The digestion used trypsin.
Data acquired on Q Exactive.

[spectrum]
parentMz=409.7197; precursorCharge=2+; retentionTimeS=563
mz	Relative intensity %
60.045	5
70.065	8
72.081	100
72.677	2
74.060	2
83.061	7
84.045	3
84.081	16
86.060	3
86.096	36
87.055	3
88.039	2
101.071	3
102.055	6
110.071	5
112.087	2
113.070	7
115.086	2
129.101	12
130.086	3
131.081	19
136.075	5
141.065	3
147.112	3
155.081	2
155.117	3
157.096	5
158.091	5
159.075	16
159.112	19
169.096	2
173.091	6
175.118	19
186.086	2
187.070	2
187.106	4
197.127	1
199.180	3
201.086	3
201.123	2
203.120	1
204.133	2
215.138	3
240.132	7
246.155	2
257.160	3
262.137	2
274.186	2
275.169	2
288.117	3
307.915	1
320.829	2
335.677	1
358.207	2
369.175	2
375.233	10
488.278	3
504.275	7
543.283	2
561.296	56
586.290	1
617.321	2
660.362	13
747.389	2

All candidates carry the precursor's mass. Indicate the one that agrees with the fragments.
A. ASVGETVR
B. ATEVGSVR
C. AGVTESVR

A, that is, ASVGETVR. b and y ion matches: 8 for A, 4 for B and 3 for C.

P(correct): 99%
Ions assigned: 60.045 [immonium S]; 72.081 [immonium V]; 74.060 [immonium T]; 84.045 [immonium E-H2O]; 102.055 [immonium E]; 112.087 [immonium R-NH3]; 129.101 [int(VG-CO)]; 131.081 [a2]; 141.065 [b2-H2O]; 157.096 [int(VG)]; 158.091 [y1-NH3]; 159.075 [b2]; 159.112 [int(SV-CO)]; 169.096 [int(SV-H2O)]; 175.118 [y1]; 187.070 [int(GE)]; 187.106 [int(SV)]; 201.123 [int(TV)]; 240.132 [b3-H2O]; 257.160 [y2-NH3]; 274.186 [y2]; 288.117 [int(GET)]; 358.207 [y3-NH3]; 375.233 [y3]; 504.275 [y4]; 543.283 [y5-H2O]; 561.296 [y5]; 660.362 [y6]; 747.389 [y7]